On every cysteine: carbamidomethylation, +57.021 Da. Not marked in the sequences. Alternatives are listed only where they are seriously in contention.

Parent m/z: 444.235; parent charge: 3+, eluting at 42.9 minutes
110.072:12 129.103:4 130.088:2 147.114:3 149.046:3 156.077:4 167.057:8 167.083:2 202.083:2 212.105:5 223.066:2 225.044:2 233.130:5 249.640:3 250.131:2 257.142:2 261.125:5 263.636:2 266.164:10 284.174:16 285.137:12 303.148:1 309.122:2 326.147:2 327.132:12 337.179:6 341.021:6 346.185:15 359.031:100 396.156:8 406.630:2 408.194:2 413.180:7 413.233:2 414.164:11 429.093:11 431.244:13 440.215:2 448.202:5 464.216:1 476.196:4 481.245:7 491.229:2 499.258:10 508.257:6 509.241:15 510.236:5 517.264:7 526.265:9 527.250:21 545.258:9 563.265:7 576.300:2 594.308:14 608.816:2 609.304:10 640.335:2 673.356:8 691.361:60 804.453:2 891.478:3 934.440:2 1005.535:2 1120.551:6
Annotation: immonium H = 110.072 | y1-H2O = 129.103 | y1-NH3 = 130.088 | y1 = 147.114 | y2-H2O = 266.164 | y2 = 284.174 | internal PN(deam)N = 327.132 | y5++ = 346.185 | internal PYF = 408.194 | y3-H2O = 413.233 | internal PN(deam)NS = 414.164 | y3 = 431.244 | b4 = 440.215 | internal YFH = 448.202 | a5 = 499.258 | b5-H2O = 509.241 | b5 = 527.250 | internal PYFH = 545.258 | y4-H2O = 576.300 | y4 = 594.308 | y10++ = 609.304 | b6 = 640.335 | y5 = 691.361 | y6 = 804.453 | y7 = 891.478 | y9 = 1120.551
Assignment: IPN(deam)NSLPYFHK
Assignment confidence: medium
Close rivals: IPNN(deam)SLPYFHK (very low)
Positional isomers that this scan does not fully resolve.
Protein's organism: Homo sapiens
Neutral mass: 1329.683 Da

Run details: Organism of origin: Homo sapiens. Proteolysis was carried out with trypsin. Tandem mass spectra were obtained by HCD.